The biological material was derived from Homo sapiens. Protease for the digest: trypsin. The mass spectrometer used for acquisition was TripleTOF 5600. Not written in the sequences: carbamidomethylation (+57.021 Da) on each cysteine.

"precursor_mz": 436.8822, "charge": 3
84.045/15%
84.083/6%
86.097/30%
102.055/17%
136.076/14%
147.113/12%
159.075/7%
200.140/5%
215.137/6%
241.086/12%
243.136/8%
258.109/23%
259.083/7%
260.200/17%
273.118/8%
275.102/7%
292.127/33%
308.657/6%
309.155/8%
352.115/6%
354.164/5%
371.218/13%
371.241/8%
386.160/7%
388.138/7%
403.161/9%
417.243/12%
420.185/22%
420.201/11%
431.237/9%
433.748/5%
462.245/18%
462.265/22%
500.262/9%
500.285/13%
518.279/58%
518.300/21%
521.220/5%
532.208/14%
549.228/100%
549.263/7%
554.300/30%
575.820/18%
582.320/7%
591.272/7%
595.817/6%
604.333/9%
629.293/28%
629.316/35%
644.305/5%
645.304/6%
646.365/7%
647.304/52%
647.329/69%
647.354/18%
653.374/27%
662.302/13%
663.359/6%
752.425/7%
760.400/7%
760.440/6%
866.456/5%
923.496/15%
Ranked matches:
1. YQQELEEEIK (very high, 99%)
Elemental formula: C57H89N13O22; Monoisotopic mass: 1307.6245 Da; Precursor mass error: +0.2 ppm; Bond coverage: 7 of 9; From protein: Atlastin-3 (ATL3, Q6DD88); Position in protein: 413-422
Marked peaks: 147.11 y1+ +K, 260.20 y2+ +I, 518.28 y4+ +EE, 647.33 y5+ +E, 760.40 y6+ +L, 292.13 b2+ +YQ, 420.19 b3+ +Q, 549.23 b4+ +E, 662.30 b5+ +L, 500.26 y4-H2O+, 629.32 y5-H2O+, 275.10 b2-NH3+, 403.16 b3-NH3+, 532.21 b4-NH3+, 644.31 b5-H2O+, 258.11 int(QE), 84.05 imm(E-H2O), 86.10 imm(L/I), 102.06 imm(E), 136.08 imm(Y)